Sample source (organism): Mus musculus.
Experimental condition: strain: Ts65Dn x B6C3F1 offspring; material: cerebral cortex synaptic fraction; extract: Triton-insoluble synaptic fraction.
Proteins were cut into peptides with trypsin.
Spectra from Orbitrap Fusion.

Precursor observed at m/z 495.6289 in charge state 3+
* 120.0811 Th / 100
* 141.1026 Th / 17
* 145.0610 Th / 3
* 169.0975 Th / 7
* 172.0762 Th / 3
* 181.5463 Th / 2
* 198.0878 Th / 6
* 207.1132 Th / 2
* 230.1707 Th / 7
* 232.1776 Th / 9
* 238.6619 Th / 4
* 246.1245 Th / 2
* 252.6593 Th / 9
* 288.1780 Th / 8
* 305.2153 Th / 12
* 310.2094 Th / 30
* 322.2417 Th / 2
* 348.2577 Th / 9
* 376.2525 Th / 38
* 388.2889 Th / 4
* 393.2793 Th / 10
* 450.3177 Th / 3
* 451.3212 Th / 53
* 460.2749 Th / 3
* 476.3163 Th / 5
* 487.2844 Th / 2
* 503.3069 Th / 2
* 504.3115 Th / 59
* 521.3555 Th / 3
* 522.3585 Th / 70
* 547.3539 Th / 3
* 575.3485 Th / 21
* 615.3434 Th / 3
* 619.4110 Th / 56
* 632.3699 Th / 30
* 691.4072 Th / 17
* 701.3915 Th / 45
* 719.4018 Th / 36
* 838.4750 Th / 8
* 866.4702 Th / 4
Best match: [TMTpro]-AQAGSFPAK[TMTpro]
Conf.: 99%
Precursor mass error: +0.3 ppm | Share of listed intensity explained: 89% | Cleavages seen: 8 of 8 | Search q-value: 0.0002 | From protein: Leucine-rich repeat-containing protein 7 (Lrrc7, Q80TE7) | Location: 1184-1192 | Taxon: Mus musculus | Observed mass: 1483.865 Da | Stretches of unproven order: none
Matched peaks: 451.3212 [y1]; 522.3585 [y2]; 619.4110 [y3]; 310.2094 [y3²⁺]; 376.2525 [b1]; 504.3115 [b2]; 575.3485 [b3]; 632.3699 [b4]; 719.4018 [b5]; 866.4702 [b6]; 487.2844 [b2-NH3]; 615.3434 [b4-NH3]; 701.3915 [b5-H2O]; 348.2577 [a1]; 476.3163 [a2]; 547.3539 [a3]; 691.4072 [a5]; 838.4750 [a6]; 141.1026 [internal PA-CO]; 145.0610 [internal GS]; 169.0975 [internal PA]; 120.0811 [F immonium]; 305.2153 [tag ion]